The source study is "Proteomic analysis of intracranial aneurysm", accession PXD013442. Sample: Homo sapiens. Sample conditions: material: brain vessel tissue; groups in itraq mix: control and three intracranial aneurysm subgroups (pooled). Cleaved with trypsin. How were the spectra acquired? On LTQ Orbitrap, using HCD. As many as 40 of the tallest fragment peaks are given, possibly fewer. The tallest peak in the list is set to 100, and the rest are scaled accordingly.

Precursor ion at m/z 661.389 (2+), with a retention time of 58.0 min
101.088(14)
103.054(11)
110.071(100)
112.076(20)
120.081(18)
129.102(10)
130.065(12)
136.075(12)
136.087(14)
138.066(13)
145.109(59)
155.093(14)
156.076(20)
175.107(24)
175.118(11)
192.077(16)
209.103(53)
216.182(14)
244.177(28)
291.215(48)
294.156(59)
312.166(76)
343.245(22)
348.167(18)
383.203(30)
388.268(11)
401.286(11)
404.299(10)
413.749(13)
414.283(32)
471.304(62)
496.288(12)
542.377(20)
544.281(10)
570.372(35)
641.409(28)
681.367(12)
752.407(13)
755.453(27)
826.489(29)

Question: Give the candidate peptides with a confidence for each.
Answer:
- [iTRAQ4plex]-VVAGVANALAHR	0.90

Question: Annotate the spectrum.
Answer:
y1: 175.118
b1: 244.177
b2: 343.245
b3: 414.283
b4: 471.304
b5: 570.372
b6: 641.409
b7: 755.453
b8: 826.489
a1: 216.182
a5: 542.377
immonium H: 110.071
intact tag: 145.109

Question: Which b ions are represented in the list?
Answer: b1, b2, b3, b4, b5, b6, b7 and b8.